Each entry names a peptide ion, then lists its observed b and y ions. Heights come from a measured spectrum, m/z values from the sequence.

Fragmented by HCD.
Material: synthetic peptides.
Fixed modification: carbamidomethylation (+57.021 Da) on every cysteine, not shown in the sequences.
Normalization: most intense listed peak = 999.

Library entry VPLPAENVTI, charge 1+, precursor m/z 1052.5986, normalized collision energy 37
m/z = 197.128 | rel = 999 | ann = b2
m/z = 233.150 | rel = 157 | ann = y2
m/z = 310.213 | rel = 275 | ann = b3
m/z = 407.265 | rel = 209 | ann = b4
m/z = 478.302 | rel = 100 | ann = b5
m/z = 607.345 | rel = 143 | ann = b6
m/z = 721.388 | rel = 254 | ann = b7
m/z = 743.393 | rel = 182 | ann = y7
m/z = 820.456 | rel = 103 | ann = b8

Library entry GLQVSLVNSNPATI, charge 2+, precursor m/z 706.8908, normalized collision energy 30
m/z = 132.102 | rel = 125 | ann = y1
m/z = 171.113 | rel = 235 | ann = b2
m/z = 233.150 | rel = 756 | ann = y2
m/z = 299.171 | rel = 999 | ann = b3
m/z = 398.240 | rel = 363 | ann = b4
m/z = 401.239 | rel = 762 | ann = y4
m/z = 485.272 | rel = 152 | ann = b5
m/z = 515.282 | rel = 72 | ann = y5
m/z = 598.356 | rel = 304 | ann = b6
m/z = 697.424 | rel = 329 | ann = b7
m/z = 716.357 | rel = 87 | ann = y7
m/z = 811.467 | rel = 74 | ann = b8
m/z = 815.426 | rel = 68 | ann = y8
m/z = 898.499 | rel = 57 | ann = b9
m/z = 1012.542 | rel = 109 | ann = b10
m/z = 1180.632 | rel = 53 | ann = b12

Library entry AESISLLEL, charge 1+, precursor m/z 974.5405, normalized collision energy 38
m/z = 132.102 | rel = 29 | ann = y1
m/z = 201.087 | rel = 999 | ann = b2
m/z = 261.145 | rel = 82 | ann = y2
m/z = 288.119 | rel = 839 | ann = b3
m/z = 488.235 | rel = 135 | ann = b5
m/z = 601.319 | rel = 44 | ann = b6

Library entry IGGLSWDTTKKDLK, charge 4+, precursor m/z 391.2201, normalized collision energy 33
m/z = 147.113 | rel = 670 | ann = y1
m/z = 171.113 | rel = 297 | ann = b2
m/z = 228.134 | rel = 622 | ann = b3
m/z = 260.197 | rel = 999 | ann = y2
m/z = 316.211 | rel = 14 | ann = y5^2
m/z = 316.850 | rel = 28 | ann = y8^3
m/z = 341.218 | rel = 78 | ann = b4
m/z = 366.734 | rel = 101 | ann = y6^2
m/z = 375.224 | rel = 177 | ann = y3
m/z = 417.258 | rel = 196 | ann = y7^2
m/z = 428.250 | rel = 32 | ann = b5
m/z = 474.772 | rel = 365 | ann = y8^2
m/z = 503.319 | rel = 236 | ann = y4
m/z = 567.811 | rel = 185 | ann = y9^2
m/z = 611.327 | rel = 282 | ann = y10^2
m/z = 631.414 | rel = 172 | ann = y5
m/z = 732.461 | rel = 158 | ann = y6
m/z = 833.509 | rel = 123 | ann = y7
m/z = 948.536 | rel = 201 | ann = y8

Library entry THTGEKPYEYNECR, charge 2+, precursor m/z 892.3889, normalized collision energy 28
m/z = 239.114 | rel = 527 | ann = b2
m/z = 335.150 | rel = 151 | ann = y2
m/z = 340.162 | rel = 160 | ann = b3
m/z = 526.226 | rel = 308 | ann = b5
m/z = 629.780 | rel = 63 | ann = y9^2
m/z = 654.321 | rel = 252 | ann = b6
m/z = 741.298 | rel = 130 | ann = y5
m/z = 773.336 | rel = 558 | ann = y12^2
m/z = 841.865 | rel = 163 | ann = y13^2
m/z = 1043.479 | rel = 74 | ann = b9
m/z = 1130.457 | rel = 999 | ann = y8
m/z = 1258.552 | rel = 230 | ann = y9
m/z = 1444.616 | rel = 231 | ann = y11
m/z = 1545.664 | rel = 265 | ann = y12

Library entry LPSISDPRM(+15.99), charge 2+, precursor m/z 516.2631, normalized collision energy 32
m/z = 166.053 | rel = 25 | ann = y1
m/z = 211.144 | rel = 87 | ann = b2
m/z = 298.176 | rel = 113 | ann = b3
m/z = 367.679 | rel = 4 | ann = y6^2
m/z = 411.195 | rel = 4 | ann = y7^2
m/z = 411.260 | rel = 18 | ann = b4
m/z = 419.207 | rel = 999 | ann = y3
m/z = 459.721 | rel = 299 | ann = y8^2
m/z = 498.292 | rel = 8 | ann = b5
m/z = 534.234 | rel = 18 | ann = y4
m/z = 613.319 | rel = 116 | ann = b6
m/z = 621.266 | rel = 154 | ann = y5
m/z = 734.350 | rel = 99 | ann = y6
m/z = 821.382 | rel = 292 | ann = y7
m/z = 866.473 | rel = 6 | ann = b8
m/z = 918.435 | rel = 62 | ann = y8

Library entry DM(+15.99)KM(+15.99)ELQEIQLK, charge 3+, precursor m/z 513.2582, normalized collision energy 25
m/z = 147.113 | rel = 176 | ann = y1
m/z = 251.173 | rel = 26 | ann = y4^2
m/z = 260.197 | rel = 142 | ann = y2
m/z = 263.070 | rel = 141 | ann = b2
m/z = 269.604 | rel = 19 | ann = b4^2
m/z = 315.695 | rel = 11 | ann = y5^2
m/z = 334.125 | rel = 192 | ann = b5^2
m/z = 379.724 | rel = 117 | ann = y6^2
m/z = 388.255 | rel = 160 | ann = y3
m/z = 390.667 | rel = 258 | ann = b6^2
m/z = 391.165 | rel = 120 | ann = b3
m/z = 436.266 | rel = 58 | ann = y7^2
m/z = 454.696 | rel = 182 | ann = b7^2
m/z = 501.340 | rel = 453 | ann = y4
m/z = 519.218 | rel = 124 | ann = b8^2
m/z = 538.200 | rel = 40 | ann = b4
m/z = 574.305 | rel = 19 | ann = y9^2
m/z = 575.760 | rel = 33 | ann = b9^2
m/z = 630.382 | rel = 999 | ann = y5
m/z = 638.352 | rel = 440 | ann = y10^2
m/z = 639.789 | rel = 25 | ann = b10^2
m/z = 667.243 | rel = 519 | ann = b5
m/z = 696.331 | rel = 10 | ann = b11^2
m/z = 711.870 | rel = 24 | ann = y11^2
m/z = 758.441 | rel = 927 | ann = y6
m/z = 780.327 | rel = 160 | ann = b6
m/z = 871.525 | rel = 38 | ann = y7
m/z = 908.385 | rel = 17 | ann = b7
m/z = 1000.567 | rel = 12 | ann = y8
m/z = 1037.428 | rel = 30 | ann = b8
m/z = 1147.603 | rel = 6 | ann = y9
m/z = 1150.512 | rel = 10 | ann = b9